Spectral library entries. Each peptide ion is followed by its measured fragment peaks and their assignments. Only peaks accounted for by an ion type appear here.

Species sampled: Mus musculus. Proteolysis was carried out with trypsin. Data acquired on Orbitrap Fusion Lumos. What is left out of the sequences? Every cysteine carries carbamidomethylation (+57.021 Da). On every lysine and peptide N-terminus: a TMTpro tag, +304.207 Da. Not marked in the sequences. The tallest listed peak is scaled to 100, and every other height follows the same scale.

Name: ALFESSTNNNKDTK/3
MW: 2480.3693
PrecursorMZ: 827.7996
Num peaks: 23
120.081 10 immonium F
305.217 74 tag ion
348.257 23 a1
376.253 100 b1
451.322 58 y1
489.340 69 b2
550.353 10 y4++
552.371 62 y2
607.377 55 y5++
608.410 10 a3
636.404 49 b3
662.377 14 int(NKD)
667.391 22 y3
763.419 11 y8-NH3++
765.453 49 b4
852.477 23 b5
939.516 15 b6
1022.563 11 b7-H2O
1040.564 17 b7
1099.678 10 y4
1154.599 20 b8
1155.610 29 b8 isotope
1213.737 17 y5
Chance of being right: 0.99

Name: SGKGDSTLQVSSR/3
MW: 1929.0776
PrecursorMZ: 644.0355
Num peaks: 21
101.071 9 immonium Q
112.087 9 immonium R-NH3
158.093 14 y1-NH3
175.120 48 y1
245.125 9 y2-NH3
305.216 17 tag ion
332.158 10 y3-NH3
349.186 14 y3
392.248 15 b1
448.257 11 y4
527.317 13 b5++
570.826 11 b6++
576.312 10 y5
612.347 8 b7-H2O++
621.350 28 b7++
677.900 14 b8++
689.403 11 y6
741.925 23 b9++
790.437 7 y7
877.479 100 y8
1049.524 21 y10
Chance of being right: 0.99

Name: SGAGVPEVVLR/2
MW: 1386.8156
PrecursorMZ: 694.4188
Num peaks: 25
112.087 6 immonium R-NH3
158.093 11 y1-NH3
175.120 70 y1
271.177 13 y2-NH3
288.205 10 y2
305.216 17 tag ion
326.172 39 int(VPE)
370.246 6 y3-NH3
387.277 9 y3
392.248 11 b1
397.249 9 y7-H2O++
425.242 24 int(VPEV)
486.342 43 y4
520.307 11 b3
538.326 7 int(PEVVL)
577.329 47 b4
648.403 26 a5
676.398 100 b5
712.438 42 y6
811.508 6 y7
868.528 14 y8
902.494 34 b7
939.564 10 y9
996.587 22 y10
1001.565 13 b8
Chance of being right: 0.99